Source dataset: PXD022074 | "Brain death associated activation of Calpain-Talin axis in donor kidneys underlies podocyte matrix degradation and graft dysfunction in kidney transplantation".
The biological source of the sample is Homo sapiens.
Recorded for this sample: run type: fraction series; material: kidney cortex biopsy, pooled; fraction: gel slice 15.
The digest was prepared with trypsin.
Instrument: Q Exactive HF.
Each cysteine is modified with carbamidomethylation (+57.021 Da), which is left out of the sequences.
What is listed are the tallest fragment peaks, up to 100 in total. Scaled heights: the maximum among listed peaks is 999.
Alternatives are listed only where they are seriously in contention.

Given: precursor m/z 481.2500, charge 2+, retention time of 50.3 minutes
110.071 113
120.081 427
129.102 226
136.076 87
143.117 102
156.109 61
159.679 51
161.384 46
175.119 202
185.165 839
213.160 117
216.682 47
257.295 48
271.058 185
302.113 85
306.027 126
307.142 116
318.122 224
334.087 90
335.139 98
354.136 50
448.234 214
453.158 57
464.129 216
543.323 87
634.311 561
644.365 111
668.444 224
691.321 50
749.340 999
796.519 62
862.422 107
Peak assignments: 175.119 y1+, 185.165 a2+, 213.160 b2+, 302.113 internal-DW, 318.122 y2-NH3+, 448.234 y3+, 634.311 y4+, 749.340 y5+, 862.422 y6+
Top candidate: VLDWICR
Conf.: high, 99%
Elemental formula: C43H68N12O11S | Share of listed intensity explained: 56% | Bonds covered: 5 of 6 | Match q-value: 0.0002 | Protein match: Phosphoenolpyruvate carboxykinase [GTP], mitochondrial (PCK2, Q16822) | Location: 554-560 | Neutral mass: 960.485 Da